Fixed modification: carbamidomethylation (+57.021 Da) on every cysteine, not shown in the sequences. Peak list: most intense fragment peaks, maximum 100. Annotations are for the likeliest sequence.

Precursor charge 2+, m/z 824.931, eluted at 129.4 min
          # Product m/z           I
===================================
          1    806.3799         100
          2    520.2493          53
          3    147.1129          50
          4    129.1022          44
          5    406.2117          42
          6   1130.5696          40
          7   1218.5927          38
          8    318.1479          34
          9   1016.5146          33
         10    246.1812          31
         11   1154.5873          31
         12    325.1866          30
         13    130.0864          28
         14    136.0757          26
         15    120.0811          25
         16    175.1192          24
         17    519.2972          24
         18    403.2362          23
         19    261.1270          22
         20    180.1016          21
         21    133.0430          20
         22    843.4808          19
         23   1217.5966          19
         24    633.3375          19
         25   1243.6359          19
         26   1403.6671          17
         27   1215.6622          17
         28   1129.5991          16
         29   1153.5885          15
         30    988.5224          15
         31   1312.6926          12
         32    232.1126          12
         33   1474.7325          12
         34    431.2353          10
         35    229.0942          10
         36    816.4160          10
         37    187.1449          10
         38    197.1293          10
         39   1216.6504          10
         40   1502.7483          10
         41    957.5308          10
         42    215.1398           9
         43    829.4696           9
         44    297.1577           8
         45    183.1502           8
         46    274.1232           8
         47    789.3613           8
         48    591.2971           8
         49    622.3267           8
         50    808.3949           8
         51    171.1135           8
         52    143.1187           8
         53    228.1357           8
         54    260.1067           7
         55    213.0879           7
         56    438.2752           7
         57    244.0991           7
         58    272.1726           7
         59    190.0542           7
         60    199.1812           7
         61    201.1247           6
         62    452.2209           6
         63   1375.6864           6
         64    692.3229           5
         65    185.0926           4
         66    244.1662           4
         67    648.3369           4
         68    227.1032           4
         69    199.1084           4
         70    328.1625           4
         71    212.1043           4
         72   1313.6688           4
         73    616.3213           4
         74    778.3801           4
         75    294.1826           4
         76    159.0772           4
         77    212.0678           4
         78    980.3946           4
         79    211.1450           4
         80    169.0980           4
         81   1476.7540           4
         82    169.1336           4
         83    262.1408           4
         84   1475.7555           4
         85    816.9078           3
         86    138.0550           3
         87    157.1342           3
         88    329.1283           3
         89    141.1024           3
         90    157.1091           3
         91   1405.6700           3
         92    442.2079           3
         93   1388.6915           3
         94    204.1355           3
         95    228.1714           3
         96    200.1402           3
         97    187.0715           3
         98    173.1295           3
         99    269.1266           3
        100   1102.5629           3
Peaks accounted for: 120.0811 imm. F; 129.1022 y1-H2O; 130.0864 y1-NH3; 133.0430 imm. C(cam); 147.1129 y1; 159.0772 int. DA-CO; 183.1502 int. PL-CO; 187.0715 int. DA; 200.1402 int. LN-CO; 211.1450 int. PL; 212.1043 int. NP; 228.1357 int. LN; 228.1714 y2-H2O; 232.1126 int. CV-CO; 246.1812 y2; 260.1067 int. CV; 274.1232 int. LC; 325.1866 int. NPL; 406.2117 y3; 452.2209 b8^2; 519.2972 y4; 520.2493 b4; 591.2971 b5; 616.3213 y5-NH3; 622.3267 b11^2; 633.3375 y5; 692.3229 b6; 778.3801 a7; 789.3613 b7-NH3; 806.3799 b7; 816.4160 prec-NH3^2; 843.4808 y7; 957.5308 y8; 988.5224 a9; 1016.5146 b9; 1102.5629 a10; 1129.5991 y10; 1130.5696 b10; 1243.6359 b11; 1375.6864 a12; 1403.6671 b12; 1474.7325 y13-H2O; 1502.7483 b13
Best candidate: RTFDATNPLNLCVK 0.99
PTMs: only the fixed ones
Backbone bonds with an ion: 10 of 13
Taxon: Homo sapiens

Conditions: Sample: Homo sapiens. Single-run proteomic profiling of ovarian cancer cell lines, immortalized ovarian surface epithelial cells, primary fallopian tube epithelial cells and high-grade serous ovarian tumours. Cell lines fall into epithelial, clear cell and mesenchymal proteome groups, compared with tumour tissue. Recorded for this sample: material: cell line; strain: COV318. Protease for the digest: trypsin. Precursors were fragmented using HCD.